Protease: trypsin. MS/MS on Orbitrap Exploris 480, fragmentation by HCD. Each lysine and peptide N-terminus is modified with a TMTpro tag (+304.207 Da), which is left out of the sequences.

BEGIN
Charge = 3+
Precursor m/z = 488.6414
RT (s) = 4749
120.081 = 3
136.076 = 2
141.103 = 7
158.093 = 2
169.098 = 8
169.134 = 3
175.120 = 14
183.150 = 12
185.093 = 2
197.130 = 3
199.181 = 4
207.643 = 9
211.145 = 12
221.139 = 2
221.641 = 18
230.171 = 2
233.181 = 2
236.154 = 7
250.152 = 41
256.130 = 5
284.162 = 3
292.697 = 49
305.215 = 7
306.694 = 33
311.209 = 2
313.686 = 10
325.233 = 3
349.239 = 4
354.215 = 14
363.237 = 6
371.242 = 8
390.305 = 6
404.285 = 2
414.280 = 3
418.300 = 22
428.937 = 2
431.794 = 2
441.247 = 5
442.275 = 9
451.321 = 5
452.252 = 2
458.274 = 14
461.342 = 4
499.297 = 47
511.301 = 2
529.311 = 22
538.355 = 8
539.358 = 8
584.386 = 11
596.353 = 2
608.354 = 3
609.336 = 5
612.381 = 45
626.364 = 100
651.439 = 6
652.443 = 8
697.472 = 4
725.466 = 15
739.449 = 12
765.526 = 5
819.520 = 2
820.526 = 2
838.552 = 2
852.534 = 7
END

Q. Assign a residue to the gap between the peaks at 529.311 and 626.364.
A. A gap of 97.053 fits proline (P), residue mass 97.053.

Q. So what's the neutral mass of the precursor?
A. With 1.00728 as the proton mass, (m/z − 1.00728) × 3 = 1462.902 Da.

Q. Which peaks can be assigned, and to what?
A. 175.12: y(1), 371.24: y(3), 458.27: y(4), 529.31: y(5), 626.36: y(6), 313.69: y(6)^2, 739.45: y(7), 852.53: y(8), 442.28: b(1), 221.64: b(1)^2, 499.30: b(2), 250.15: b(2)^2, 612.38: b(3), 306.69: b(3)^2, 725.47: b(4), 363.24: b(4)^2, 838.55: b(5), 158.09: y(1)-NH3, 354.22: y(3)-NH3, 441.25: y(4)-NH3, 511.30: y(5)-H2O, 608.35: y(6)-H2O, 609.34: y(6)-NH3, 414.28: a(1), 584.39: a(3), 697.47: a(4), 141.10: int. PA-CO, 169.10: int. PA, 169.13: int. PV-CO, 183.15: int. LP-CO, 185.09: int. SP, 197.13: int. PV, 211.15: int. LP, 256.13: int. PAS, 284.16: int. SPV, 452.25: int. PASPV, 305.22: intact tag

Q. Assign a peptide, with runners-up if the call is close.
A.
* HGLLLPASPVR	99%

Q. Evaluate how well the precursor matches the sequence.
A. The error is +5.4 ppm relative to the theoretical m/z of 488.6388.

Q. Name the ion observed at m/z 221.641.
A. Assignment for m/z 221.641: b(1)^2, i.e. the first residue (H), charge 2+.

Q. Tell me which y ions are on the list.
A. y1, y3, y4, y5, y6, y7 and y8.